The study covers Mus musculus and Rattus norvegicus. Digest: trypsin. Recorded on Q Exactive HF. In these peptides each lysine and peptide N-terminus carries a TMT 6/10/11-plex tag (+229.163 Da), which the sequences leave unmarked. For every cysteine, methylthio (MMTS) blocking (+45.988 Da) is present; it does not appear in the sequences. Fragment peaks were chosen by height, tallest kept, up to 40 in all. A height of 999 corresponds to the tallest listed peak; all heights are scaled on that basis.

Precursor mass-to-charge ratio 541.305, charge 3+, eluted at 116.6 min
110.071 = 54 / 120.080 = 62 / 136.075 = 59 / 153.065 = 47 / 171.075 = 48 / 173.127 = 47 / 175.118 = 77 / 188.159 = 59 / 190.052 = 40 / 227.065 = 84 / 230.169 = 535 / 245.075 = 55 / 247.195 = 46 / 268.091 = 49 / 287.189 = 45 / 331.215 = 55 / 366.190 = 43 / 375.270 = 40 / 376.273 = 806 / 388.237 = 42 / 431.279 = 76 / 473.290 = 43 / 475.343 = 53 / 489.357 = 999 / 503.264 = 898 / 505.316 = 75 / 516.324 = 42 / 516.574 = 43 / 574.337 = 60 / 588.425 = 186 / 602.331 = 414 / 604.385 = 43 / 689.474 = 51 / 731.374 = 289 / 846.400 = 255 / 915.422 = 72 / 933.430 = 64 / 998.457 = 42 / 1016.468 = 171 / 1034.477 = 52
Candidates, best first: {"TGDVEDSTVLK": "very high, 99%"}
Calculated mass: 1620.8976 Da | Intensity explained: 82% | Bonds covered: 10 of 10 | Order not shown by the fragments: none
Labelled peaks:
376.27  y1
489.36  y2
588.43  y3
689.47  y4
331.22  b1
388.24  b2
503.26  b3
602.33  b4
731.37  b5
846.40  b6
933.43  b7
1034.48  b8
915.42  b7-H2O
1016.47  b8-H2O
574.34  a4
227.07  int ED-H2O
245.08  int ED
230.17  cleaved tag